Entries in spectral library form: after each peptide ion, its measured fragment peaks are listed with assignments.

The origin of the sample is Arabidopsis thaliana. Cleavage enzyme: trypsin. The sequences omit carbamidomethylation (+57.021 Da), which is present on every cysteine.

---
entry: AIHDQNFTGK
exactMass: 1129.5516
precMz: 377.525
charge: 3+
mz: [84.045, 84.081, 86.097, 87.056, 88.040, 101.071, 101.108, 102.055, 110.072, 120.081, 129.066, 129.102, 130.086, 141.103, 147.113, 157.133, 159.077, 166.061, 175.119, 186.123, 187.108, 197.129, 204.134, 215.139, 226.629, 234.124, 240.135, 251.150, 253.092, 258.145, 259.171, 261.156, 270.120, 276.155, 305.182, 309.138, 322.187, 331.649, 366.177, 371.220, 381.151, 382.672, 391.185, 398.176, 404.251, 437.214, 444.270, 444.772, 452.250, 454.243, 456.696, 465.211, 512.281, 523.336, 565.275, 566.288, 595.320, 625.363, 634.295, 645.266, 660.301, 662.286, 679.316, 792.347]
intensity: [2073, 5347, 6543, 1492, 591, 1078, 584, 656, 3669, 10000, 732, 7778, 2761, 438, 3997, 2673, 442, 913, 523, 1479, 652, 1116, 6606, 607, 450, 589, 546, 1462, 2433, 693, 1367, 637, 521, 831, 7456, 1036, 1449, 473, 703, 626, 801, 1168, 587, 486, 1262, 1465, 503, 513, 2625, 859, 518, 1598, 476, 451, 1678, 612, 2720, 482, 465, 521, 446, 1021, 1604, 742]
ann: ["Imm-Q-NH3", "Imm-K-NH3", "Imm-L/I", "Imm-N", "Imm-D", "Imm-Q", "Imm-K", null, "Imm-H", "Imm-F", null, "y1-H2O", "y1-NH3", null, "y1", "a2", "internal-TG", null, null, "y2-H2O", "y2-NH3", null, "y2", null, "y4++", null, null, "internal-IH", "internal-HD", null, null, null, null, null, "y3", null, "b3", "b6-NH3++", "internal-IHD", null, "internal-HDQ", null, null, null, null, "b4", null, null, "y4", null, null, "y8-NH3++", null, null, "b5", "y5", null, null, null, null, null, "b6-NH3", "b6", "y7-NH3"]
Certainty: 99%